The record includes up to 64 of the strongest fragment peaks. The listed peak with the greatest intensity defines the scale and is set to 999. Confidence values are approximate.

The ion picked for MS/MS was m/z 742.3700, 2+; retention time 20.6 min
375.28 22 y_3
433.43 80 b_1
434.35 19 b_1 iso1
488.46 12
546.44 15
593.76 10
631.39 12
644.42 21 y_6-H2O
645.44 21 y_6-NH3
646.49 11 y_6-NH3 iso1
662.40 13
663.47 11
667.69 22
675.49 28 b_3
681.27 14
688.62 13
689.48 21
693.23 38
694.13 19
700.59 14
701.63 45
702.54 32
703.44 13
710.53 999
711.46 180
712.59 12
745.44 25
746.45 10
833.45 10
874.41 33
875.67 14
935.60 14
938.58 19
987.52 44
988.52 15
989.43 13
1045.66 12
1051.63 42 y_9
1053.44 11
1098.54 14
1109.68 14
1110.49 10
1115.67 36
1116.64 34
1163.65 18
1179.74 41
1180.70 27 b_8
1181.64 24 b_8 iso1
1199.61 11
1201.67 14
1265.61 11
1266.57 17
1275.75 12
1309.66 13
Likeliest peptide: [iTRAQ8plex]-QLEM[Oxidation]SAEAER
Confidence: 0.90
Mods: an iTRAQ 8-plex tag on the N-terminus and oxidation on M4
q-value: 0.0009
Protein match: Plectin (Plec, P30427)
Residues: 2515-2524
Observed mass: 1482.725 Da
Order taken from the database: L2-E3, M4-E7, E9-R10

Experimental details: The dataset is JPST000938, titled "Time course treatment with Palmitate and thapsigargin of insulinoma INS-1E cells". The sample was sourced from Rattus rattus. Experimental condition: material: INS-1E insulinoma cells; strain: INS-1E. Cleaved with trypsin. Mass spectrometer LTQ Orbitrap Velos, fragmentation CID. Fragment masses are of low resolution, good to about 0.5 m/z.